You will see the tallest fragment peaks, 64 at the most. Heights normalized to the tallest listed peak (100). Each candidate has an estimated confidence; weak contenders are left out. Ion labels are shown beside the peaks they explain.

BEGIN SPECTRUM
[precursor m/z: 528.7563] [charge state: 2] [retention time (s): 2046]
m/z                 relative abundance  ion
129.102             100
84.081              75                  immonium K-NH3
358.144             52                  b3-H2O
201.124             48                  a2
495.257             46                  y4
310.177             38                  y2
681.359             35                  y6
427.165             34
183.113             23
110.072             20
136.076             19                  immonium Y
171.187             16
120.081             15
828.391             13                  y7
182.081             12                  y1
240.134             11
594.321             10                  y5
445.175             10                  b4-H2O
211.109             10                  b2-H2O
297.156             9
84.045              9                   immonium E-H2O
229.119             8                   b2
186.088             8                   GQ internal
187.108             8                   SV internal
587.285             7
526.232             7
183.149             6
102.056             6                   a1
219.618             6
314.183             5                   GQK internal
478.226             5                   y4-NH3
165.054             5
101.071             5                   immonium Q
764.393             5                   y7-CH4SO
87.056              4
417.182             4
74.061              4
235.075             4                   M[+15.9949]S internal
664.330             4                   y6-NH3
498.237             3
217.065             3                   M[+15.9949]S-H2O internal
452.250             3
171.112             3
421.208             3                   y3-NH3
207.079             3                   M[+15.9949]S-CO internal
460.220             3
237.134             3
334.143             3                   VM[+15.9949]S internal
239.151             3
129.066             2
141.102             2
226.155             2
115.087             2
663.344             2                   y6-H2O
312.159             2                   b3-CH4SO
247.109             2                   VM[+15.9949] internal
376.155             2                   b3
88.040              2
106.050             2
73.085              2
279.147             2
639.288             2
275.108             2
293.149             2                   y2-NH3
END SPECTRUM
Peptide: EVM[+15.9949]SVGQKY (confidence 0.99)
Modifications: oxidation on M3; Chemical formula: C45H73N11O16S; Precursor error: +2.2 ppm; Share of listed intensity explained: 60%; Bonds covered: 6 of 8; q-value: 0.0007; Protein's organism: Homo sapiens; Observed mass: 1055.498 Da

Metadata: Sample: Homo sapiens. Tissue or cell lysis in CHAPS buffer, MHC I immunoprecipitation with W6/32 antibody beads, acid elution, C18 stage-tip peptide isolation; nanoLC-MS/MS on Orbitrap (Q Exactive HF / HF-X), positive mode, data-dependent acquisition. Digestion enzyme: none used.